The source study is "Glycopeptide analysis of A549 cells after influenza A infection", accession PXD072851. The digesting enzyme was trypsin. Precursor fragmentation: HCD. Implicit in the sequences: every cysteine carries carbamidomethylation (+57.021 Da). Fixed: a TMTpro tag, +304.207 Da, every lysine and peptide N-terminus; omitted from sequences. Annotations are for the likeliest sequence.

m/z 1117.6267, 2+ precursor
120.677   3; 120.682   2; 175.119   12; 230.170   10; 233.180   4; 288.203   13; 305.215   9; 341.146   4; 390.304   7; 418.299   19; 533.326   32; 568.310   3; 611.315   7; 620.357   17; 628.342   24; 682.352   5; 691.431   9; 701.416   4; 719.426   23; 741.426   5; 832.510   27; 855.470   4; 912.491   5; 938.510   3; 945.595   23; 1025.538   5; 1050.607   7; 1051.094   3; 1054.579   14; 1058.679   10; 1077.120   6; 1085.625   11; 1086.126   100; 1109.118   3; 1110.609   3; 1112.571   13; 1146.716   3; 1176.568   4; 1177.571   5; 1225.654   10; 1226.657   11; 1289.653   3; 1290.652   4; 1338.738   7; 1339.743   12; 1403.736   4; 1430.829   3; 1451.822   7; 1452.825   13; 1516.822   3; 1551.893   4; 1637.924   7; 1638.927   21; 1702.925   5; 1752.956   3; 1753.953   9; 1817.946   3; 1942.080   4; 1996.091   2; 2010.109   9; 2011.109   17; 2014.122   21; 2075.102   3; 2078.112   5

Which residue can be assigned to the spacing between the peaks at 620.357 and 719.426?
Gap of 99.069 observed, consistent with residue mass 99.068 for valine (V).

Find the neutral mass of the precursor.
Subtract 1.00728 from the m/z and multiply the result by 2: 2233.239 Da.

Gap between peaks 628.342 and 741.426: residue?
The gap is 113.084, which matches leucine or isoleucine (L/I), residue mass 113.084.

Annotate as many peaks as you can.
175.119 [y1+] | 288.203 [y2+] | 305.215 [intact tag] | 341.146 [internal PGGE] | 390.304 [a1+] | 418.299 [b1+] | 533.326 [b2+] | 611.315 [y6-NH3+] | 620.357 [b3+] | 628.342 [y6+] | 691.431 [a4+] | 701.416 [b4-H2O+] | 719.426 [b4+] | 741.426 [y7+] | 832.510 [b5+] | 855.470 [y8+] | 938.510 [y9-CH4SO+] | 945.595 [b6+] | 1025.538 [y10-CH4SO+] | 1058.679 [b7+] | 1085.625 [parent-CH4SO++] | 1109.118 [parent-NH3++] | 1112.571 [y11-CH4SO+] | 1176.568 [y11+] | 1177.571 [y11+ isotope] | 1225.654 [y12-CH4SO+] | 1226.657 [y12-CH4SO+ isotope] | 1289.653 [y12+] | 1290.652 [y12+ isotope] | 1338.738 [y13-CH4SO+] | 1451.822 [y14-CH4SO+] | 1637.924 [y16-CH4SO+] | 1752.956 [y17-CH4SO+]

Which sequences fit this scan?
LDSVLLLSSM[Oxidation]NLPGGELR [almost certain, 99%]

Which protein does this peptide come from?
Exosome complex component RRP4 (EXOSC2, Q13868, Homo sapiens), residues 104 to 121.

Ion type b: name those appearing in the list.
b1, b2, b3, b4, b5, b6 and b7.

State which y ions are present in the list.
y1, y2, y6, y7, y8, y11 and y12.